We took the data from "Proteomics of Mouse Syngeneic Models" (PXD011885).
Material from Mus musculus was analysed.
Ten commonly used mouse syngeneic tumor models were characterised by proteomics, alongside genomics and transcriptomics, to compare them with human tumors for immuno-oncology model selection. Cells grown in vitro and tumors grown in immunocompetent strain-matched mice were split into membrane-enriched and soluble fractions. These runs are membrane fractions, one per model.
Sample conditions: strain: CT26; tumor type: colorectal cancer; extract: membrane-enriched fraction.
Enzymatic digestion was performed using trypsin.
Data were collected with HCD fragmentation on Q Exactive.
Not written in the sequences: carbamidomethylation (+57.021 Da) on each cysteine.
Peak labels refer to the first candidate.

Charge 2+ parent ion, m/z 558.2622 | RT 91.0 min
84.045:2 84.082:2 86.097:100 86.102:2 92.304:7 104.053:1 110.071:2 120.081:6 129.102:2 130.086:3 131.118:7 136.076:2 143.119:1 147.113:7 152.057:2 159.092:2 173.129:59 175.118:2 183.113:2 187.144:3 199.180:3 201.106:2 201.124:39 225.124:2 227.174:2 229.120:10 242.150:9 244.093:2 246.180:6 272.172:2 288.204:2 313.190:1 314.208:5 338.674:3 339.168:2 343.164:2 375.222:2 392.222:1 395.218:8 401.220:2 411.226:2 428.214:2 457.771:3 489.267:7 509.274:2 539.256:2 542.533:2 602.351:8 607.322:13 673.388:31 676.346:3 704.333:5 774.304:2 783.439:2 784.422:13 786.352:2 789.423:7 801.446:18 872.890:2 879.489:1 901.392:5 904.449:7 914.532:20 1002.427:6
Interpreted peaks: {"y_1 +R": 175.118, "y_2 +P": 272.172, "y_3 +E": 401.220, "y_8": 1002.427, "b_2 +LS": 201.124, "b_2-H2O": 183.113, "a_2": 173.129, "immonium E-H2O": 84.045, "immonium L/I": 86.097}
Putative IDs:
1) LSPCQEEPR, toss-up
2) IQGDDWEPR, long shot
Different peptides fit this precursor.
Measured neutral mass: 1114.510 Da